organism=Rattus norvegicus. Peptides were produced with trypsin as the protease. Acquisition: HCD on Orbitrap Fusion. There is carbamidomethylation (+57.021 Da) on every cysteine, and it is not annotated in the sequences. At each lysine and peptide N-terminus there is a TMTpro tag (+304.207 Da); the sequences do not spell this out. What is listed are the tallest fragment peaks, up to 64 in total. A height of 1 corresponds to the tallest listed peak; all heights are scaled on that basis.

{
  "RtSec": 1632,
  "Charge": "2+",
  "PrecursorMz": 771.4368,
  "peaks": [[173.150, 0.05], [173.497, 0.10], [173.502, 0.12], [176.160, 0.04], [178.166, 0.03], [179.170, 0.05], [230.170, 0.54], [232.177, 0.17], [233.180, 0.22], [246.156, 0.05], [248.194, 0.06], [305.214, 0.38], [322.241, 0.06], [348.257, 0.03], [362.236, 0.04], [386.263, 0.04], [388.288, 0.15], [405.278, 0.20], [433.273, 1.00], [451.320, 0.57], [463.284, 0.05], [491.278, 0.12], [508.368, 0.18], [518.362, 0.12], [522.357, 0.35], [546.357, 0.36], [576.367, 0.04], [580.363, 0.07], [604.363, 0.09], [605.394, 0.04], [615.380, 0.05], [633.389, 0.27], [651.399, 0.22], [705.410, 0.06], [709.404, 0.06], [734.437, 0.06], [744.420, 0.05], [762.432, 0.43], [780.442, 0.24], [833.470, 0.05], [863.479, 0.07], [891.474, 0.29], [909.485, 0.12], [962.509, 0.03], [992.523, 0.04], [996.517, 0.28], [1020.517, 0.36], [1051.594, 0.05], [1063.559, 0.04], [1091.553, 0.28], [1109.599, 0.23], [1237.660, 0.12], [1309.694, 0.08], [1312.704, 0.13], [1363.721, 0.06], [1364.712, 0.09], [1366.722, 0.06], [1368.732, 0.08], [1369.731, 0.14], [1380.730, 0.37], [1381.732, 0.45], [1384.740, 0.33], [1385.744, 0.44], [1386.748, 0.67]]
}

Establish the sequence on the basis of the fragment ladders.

The precursor's neutral mass is 1540.859 Da, given m/z 771.4368 and charge 2+.

y series, C-terminal residue first, counted from water plus a proton (19.018):
y1 451.320: +432.302 = K(+304.21)
y2 580.363: +129.043 = E
y3 709.404: +129.041 = E
y? 1051.594: +342.190 = a gap that may be R + W (this step gives no order)
Delta mass, final y ion to intact peptide (MH+): 490.27 = a gap that may be W, or A + D, or E + G, after taking off the terminal +304.21 (this step gives no order)

Reading the b ions from the N-terminus, with a proton (1.007) as the start:
b1 362.236: +361.229 = G with the terminal +304.21
b2 491.278: +129.042 = E
b3 604.363: +113.085 = L/I
b4 705.410: +101.047 = T
b5 833.470: +128.060 = Q
b6 962.509: +129.039 = E
b7 1091.553: +129.044 = E
Delta mass, final b ion to full peptide (MH+ minus water): 432.30 = K(+304.21)

The matched peptide reads GELTQEEK and has a calculated mass of 1540.859 Da. Caveat: nothing in these steps tells L from I.

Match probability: 99%
Matched peaks: 305.214 tag ion, 362.236 b1, 451.320 y1, 463.284 a2, 491.278 b2, 576.367 a3, 580.363 y2, 604.363 b3, 705.410 b4, 709.404 y3, 762.432 parent-H2O(2+), 833.470 b5, 962.509 b6, 1051.594 y6, 1063.559 a7, 1091.553 b7